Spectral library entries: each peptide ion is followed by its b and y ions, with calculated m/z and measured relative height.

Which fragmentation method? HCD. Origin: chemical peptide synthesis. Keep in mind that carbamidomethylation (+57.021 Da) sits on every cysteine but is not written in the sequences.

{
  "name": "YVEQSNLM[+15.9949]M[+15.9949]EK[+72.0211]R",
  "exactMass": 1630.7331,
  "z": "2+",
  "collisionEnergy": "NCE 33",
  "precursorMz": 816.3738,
  "ions": {"1369.609": [31, "y10"], "1240.566": [27, "y9"], "1112.507": [60, "y8"], "1025.475": [35, "y7"], "911.432": [27, "y6"], "798.348": [59, "y5"], "651.313": [40, "y4"], "607.272": [6, "b5"], "520.240": [8, "b4"], "504.278": [30, "y3"], "392.182": [29, "b3"], "375.235": [43, "y2"], "263.139": [100, "b2"], "175.119": [47, "y1"]}
}

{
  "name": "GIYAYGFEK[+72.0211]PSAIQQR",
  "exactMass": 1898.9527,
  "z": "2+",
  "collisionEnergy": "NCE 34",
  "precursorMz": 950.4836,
  "ions": {"1729.854": [2, "y14"], "1566.791": [7, "y13"], "1495.754": [22, "y12"], "1332.691": [58, "y11"], "1275.669": [17, "y10"], "1128.601": [30, "y9"], "999.558": [31, "y8"], "799.442": [100, "y7"], "772.366": [1, "b7"], "748.381": [1, "y12++"], "702.389": [4, "y6"], "615.357": [3, "y5"], "568.277": [1, "b5"], "544.320": [6, "y4"], "500.283": [1, "y8++"], "431.236": [12, "y3"], "405.213": [15, "b4"], "334.176": [36, "b3"], "303.178": [5, "y2"], "175.119": [11, "y1"], "171.113": [5, "b2"]}
}

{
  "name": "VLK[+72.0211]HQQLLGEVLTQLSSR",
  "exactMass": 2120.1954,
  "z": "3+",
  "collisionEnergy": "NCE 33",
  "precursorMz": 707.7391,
  "ions": {"1317.753": [10, "b11"], "1315.758": [2, "y12"], "1218.684": [31, "b10"], "1202.674": [16, "y11"], "1089.590": [61, "y10"], "1032.620": [17, "b8"], "955.029": [1, "y16++"], "919.536": [37, "b7"], "903.526": [32, "y8"], "806.452": [32, "b6"], "804.457": [90, "y7"], "786.441": [6, "y14++"], "691.373": [100, "y6"], "678.393": [11, "b5"], "659.380": [3, "b11++"], "609.846": [16, "b10++"], "601.841": [2, "y11++"], "590.326": [31, "y5"], "550.335": [6, "b4"], "545.324": [4, "b9++"], "516.814": [7, "b8++"], "462.267": [33, "y4"], "460.272": [14, "b7++"], "413.276": [5, "b3"], "403.730": [14, "b6++"], "402.732": [2, "y7++"], "349.183": [23, "y3"], "346.190": [3, "y6++"], "295.666": [1, "y5++"], "262.151": [8, "y2"], "213.160": [8, "b2"], "175.119": [10, "y1"]}
}

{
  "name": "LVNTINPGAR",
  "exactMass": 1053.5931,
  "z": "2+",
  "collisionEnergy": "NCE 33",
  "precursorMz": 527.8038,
  "ions": {"941.516": [10, "y9"], "842.448": [100, "y8"], "728.405": [23, "y7"], "514.273": [35, "y5"], "428.250": [23, "b4"], "400.230": [21, "y4"], "327.203": [5, "b3"], "303.178": [1, "y3"], "257.640": [1, "y5++"], "246.156": [1, "y2"], "213.160": [22, "b2"], "175.119": [16, "y1"]}
}

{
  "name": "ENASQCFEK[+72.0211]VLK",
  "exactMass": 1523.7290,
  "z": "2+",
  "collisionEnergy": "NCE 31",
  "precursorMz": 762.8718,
  "ions": {"1210.614": [2, "y9"], "835.492": [47, "y6"], "688.424": [47, "y5"], "559.381": [57, "y4"], "530.221": [4, "b5"], "359.265": [40, "y3"], "315.130": [38, "b3"], "260.197": [63, "y2"], "244.093": [100, "b2"], "147.113": [99, "y1"]}
}

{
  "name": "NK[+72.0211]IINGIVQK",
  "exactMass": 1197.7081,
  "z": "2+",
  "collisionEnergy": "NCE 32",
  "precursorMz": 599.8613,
  "ions": {"884.556": [48, "y8"], "825.483": [1, "b7"], "771.472": [47, "y7"], "712.399": [6, "b6"], "658.388": [32, "y6"], "544.345": [10, "y5"], "541.334": [8, "b4"], "487.324": [3, "y4"], "428.250": [33, "b3"], "374.240": [58, "y3"], "315.166": [100, "b2"], "275.171": [21, "y2"], "147.113": [58, "y1"]}
}